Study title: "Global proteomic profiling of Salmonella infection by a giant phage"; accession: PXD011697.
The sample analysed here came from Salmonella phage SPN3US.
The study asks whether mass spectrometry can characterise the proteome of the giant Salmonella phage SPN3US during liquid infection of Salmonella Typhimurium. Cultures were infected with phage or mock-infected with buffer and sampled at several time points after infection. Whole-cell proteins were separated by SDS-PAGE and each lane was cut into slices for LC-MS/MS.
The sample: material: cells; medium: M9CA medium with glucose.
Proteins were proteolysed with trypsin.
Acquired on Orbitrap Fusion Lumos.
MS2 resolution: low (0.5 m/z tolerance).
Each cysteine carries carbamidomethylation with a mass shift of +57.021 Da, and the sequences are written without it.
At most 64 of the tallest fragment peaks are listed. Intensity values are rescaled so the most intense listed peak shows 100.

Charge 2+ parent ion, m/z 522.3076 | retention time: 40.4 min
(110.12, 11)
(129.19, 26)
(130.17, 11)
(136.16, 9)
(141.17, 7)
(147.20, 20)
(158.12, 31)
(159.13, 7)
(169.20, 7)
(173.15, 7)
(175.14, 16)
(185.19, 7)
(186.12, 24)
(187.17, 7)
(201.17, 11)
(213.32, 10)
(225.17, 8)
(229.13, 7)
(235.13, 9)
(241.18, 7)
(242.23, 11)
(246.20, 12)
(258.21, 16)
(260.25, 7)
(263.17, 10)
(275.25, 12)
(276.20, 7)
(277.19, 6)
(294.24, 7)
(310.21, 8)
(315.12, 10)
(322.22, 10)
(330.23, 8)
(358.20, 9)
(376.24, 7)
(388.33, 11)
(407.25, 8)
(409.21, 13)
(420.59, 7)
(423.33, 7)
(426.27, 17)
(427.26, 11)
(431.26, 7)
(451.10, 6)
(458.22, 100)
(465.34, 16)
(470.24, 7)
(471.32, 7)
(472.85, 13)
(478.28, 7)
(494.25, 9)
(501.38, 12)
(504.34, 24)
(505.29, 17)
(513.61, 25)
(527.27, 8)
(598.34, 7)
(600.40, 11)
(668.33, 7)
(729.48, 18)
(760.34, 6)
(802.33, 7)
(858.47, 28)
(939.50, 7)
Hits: {"NAEEVILKK": "high"}
Modifications: none
Chemical formula: C46H82N12O15
Bond coverage: 8 of 8
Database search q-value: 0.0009
Protein: T4-like DNA polymerase (SPN3US_0044, G5DED7)
Location: 190-198
Taxon: Salmonella phage
Precursor neutral mass: 1042.601 Da
Stretches of unproven order: none
Assigned peaks: 147.20 y1, 158.12 a2, 169.20 b2-NH3, 186.12 b2, 258.21 y2-NH3, 275.25 y2, 315.12 b3, 388.33 y3, 465.34 y8^2, 501.38 y4, 600.40 y5, 729.48 y6, 858.47 y7